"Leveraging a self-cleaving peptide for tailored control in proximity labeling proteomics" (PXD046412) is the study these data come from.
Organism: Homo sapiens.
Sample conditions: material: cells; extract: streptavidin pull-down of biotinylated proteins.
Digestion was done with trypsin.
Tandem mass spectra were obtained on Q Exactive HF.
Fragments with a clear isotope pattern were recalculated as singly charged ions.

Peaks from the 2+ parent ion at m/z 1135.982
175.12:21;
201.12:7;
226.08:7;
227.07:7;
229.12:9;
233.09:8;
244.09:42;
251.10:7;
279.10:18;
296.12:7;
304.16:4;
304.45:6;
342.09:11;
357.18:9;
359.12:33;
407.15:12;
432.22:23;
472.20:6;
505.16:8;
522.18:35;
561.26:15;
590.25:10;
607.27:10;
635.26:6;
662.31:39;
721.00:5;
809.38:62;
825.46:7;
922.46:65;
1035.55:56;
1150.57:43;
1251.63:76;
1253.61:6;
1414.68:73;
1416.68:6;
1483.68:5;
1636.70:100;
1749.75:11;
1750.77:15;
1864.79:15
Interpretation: YDQDLC(cys)YTDILFTEQER
Conf.: 0.90
Modified residues: cysteinylation on C6
Calculated mass: 2269.9507 Da
Share of listed intensity explained: 88%
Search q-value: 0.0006
Measured neutral mass: 2269.949 Da
Peak identities: y1 at 175.12, internal DL-CO at 201.12, internal DL at 229.12, internal DQ at 244.09, a2 at 251.10, b2 at 279.10, y2 at 304.16, internal QDL at 357.18, internal DQD at 359.12, b3 at 407.15, y3 at 432.22, internal DQDL at 472.20, b4-NH3 at 505.16, b4 at 522.18, y4 at 561.26, a5 at 607.27, b5 at 635.26, y5 at 662.31, y6 at 809.38, y7 at 922.46, y8 at 1035.55, y9 at 1150.57, y10 at 1251.63, y11 at 1414.68, y12 at 1636.70, y14 at 1864.79